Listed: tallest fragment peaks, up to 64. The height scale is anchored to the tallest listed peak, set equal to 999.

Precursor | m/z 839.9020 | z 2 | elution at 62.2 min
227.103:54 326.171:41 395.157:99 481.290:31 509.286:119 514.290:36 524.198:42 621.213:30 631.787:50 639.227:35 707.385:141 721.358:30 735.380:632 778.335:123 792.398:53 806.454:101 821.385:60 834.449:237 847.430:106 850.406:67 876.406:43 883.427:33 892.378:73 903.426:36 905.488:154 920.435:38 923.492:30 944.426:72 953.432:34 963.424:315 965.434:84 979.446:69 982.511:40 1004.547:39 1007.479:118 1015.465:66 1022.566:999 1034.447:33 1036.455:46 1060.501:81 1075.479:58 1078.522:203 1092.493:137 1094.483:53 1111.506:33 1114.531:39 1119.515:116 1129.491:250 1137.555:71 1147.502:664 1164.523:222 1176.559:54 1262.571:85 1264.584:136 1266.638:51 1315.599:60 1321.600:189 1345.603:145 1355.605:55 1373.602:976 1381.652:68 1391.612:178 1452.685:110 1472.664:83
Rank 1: EPADEDPRAPSPEVAV
Posterior probability: 90%
Alternative assignments: nothing close
Precursor error: +2.9 ppm
Backbone bonds with an ion: 7 of 15
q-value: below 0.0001
Protein's organism: Toxoplasma gondii
Stretches of unproven order: E1-P2, E5-D6, P7-S11, V14-V16
Marked peaks:
227.103: b2
326.171: internal PEV
395.157: b4-H2O
509.286: internal PRAPS
514.290: y5
524.198: b5-H2O
631.787: b12++
639.227: b6-H2O
892.378: b8-H2O
963.424: b9-H2O
1004.547: y10-H2O
1022.566: y10
1147.502: b11-H2O
1262.571: b12
1266.638: y12
1373.602: b13-H2O
1381.652: y13
1391.612: b13
1452.685: y14
1472.664: b14-H2O

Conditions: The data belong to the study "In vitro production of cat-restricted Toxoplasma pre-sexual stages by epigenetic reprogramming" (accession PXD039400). The study covers Homo sapiens and Toxoplasma gondii RH. Experimental condition: strain: RH AP2XII-1 mAID / AP2XI-2 mAID; material: infected human foreskin fibroblast cells; genotype: AP2XII-1 and AP2XI-2 conditional double knockdown (auxin-inducible degron); treatment: indole-3-acetic acid (AP2 depletion); time: 48 h; medium: DMEM with 10% fetal bovine serum. Digested with trypsin. Source instrument: Q Exactive HF.